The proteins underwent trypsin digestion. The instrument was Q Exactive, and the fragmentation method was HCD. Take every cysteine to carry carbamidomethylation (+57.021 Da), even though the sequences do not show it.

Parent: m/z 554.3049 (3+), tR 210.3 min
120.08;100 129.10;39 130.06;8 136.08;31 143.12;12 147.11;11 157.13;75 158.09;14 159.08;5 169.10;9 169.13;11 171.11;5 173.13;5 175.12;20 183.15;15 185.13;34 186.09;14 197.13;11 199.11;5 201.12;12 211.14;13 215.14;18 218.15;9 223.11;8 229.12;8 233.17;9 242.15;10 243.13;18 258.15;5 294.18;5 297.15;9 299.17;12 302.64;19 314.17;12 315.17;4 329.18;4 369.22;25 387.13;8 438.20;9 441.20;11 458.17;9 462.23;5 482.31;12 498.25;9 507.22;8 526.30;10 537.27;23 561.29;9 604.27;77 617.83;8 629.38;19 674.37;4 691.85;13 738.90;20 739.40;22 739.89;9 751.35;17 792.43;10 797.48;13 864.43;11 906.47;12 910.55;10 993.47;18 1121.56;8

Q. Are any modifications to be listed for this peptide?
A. Modifications to report: none.

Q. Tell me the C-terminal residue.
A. K (lysine).

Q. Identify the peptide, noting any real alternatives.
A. ALELLKELFPCEAK (confidence 0.99)

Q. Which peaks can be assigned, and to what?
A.
m/z 120.08: imm(F)
m/z 129.10: y1-H2O
m/z 147.11: y1
m/z 157.13: a2
m/z 185.13: b2
m/z 201.12: y2-NH3
m/z 215.14: int. LE-CO
m/z 218.15: y2
m/z 243.13: int. LE
m/z 258.15: int. KE
m/z 302.64: y5^2+
m/z 314.17: b3
m/z 329.18: y3-H2O
m/z 387.13: int. PCE
m/z 507.22: y4
m/z 561.29: y9^2+
m/z 604.27: y5
m/z 617.83: y10^2+
m/z 674.37: y11^2+
m/z 738.90: y12^2+
m/z 739.40: y12^2+ iso1
m/z 751.35: y6
m/z 797.48: b7
m/z 864.43: y7
m/z 910.55: b8
m/z 993.47: y8
m/z 1121.56: y9

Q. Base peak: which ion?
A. The peak at m/z 120.08 comes from imm(F), that is, the immonium ion of phenylalanine.

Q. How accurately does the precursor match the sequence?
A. The error is +1.4 ppm, given a calculated m/z of 554.3041.

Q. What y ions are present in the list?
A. y1, y2, y4, y5, y6, y7, y8, y9, y10, y11 and y12.